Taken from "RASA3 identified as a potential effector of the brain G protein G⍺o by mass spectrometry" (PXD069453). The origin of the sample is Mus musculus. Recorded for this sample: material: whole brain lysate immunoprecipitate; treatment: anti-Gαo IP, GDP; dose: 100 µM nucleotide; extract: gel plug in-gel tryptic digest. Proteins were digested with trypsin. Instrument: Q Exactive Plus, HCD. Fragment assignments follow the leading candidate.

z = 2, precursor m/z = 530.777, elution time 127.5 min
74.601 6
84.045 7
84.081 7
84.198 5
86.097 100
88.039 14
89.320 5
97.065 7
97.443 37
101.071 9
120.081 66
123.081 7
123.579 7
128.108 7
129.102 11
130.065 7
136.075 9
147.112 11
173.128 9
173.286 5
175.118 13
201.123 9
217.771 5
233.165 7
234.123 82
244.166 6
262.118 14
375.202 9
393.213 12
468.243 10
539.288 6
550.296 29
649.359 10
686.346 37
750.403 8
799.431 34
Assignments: 147.112: y(1), 468.243: y(4), 686.346: y(6), 799.431: y(7), 262.118: b(2), 375.202: b(3), 129.102: y(1)-H2O, 234.123: a(2), 84.081: imm K-NH3, 86.097: imm L/I, 120.081: imm F
What it could be:
1. NFLFASSFK - secure, 99%
Elemental formula: C52H73N11O13; Intensity explained: 61%; Bond coverage: 4 of 8; Taxon: Mus musculus; Precursor neutral mass: 1059.539 Da